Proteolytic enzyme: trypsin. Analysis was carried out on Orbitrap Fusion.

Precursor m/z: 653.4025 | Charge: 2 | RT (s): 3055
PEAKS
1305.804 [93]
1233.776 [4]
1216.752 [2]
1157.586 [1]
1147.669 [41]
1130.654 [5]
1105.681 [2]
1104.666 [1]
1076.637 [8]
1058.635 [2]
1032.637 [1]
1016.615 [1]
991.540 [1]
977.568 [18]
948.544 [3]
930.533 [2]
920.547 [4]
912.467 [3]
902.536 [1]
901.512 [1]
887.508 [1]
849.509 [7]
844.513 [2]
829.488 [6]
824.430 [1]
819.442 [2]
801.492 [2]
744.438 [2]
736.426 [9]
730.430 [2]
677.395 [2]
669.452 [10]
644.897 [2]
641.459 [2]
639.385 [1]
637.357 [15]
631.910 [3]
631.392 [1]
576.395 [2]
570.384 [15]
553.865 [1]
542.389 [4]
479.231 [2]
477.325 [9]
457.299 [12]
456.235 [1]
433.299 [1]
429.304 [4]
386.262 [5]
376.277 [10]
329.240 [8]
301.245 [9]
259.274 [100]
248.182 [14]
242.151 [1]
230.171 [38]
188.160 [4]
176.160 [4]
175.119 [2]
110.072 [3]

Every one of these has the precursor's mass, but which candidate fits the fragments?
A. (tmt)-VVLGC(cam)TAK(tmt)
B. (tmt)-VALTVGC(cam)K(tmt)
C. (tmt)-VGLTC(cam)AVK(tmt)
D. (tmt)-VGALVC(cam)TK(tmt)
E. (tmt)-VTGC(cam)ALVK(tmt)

D
b and y ions with a match: 4 for A, 4 for B, 6 for C, 14 for D and 4 for E.

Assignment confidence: 99%
Peak identities: 376.277 y1 | 477.325 y2 | 637.357 y3 | 736.426 y4 | 849.509 y5 | 920.547 y6 | 977.568 y7 | 329.240 b1 | 386.262 b2 | 457.299 b3 | 570.384 b4 | 669.452 b5 | 829.488 b6 | 930.533 b7 | 902.536 y6-H2O | 301.245 a1 | 429.304 a3 | 542.389 a4 | 641.459 a5 | 801.492 a6 | 644.897 p-NH3++ | 1305.804 p | 242.151 GAL internal | 230.171 cleaved tag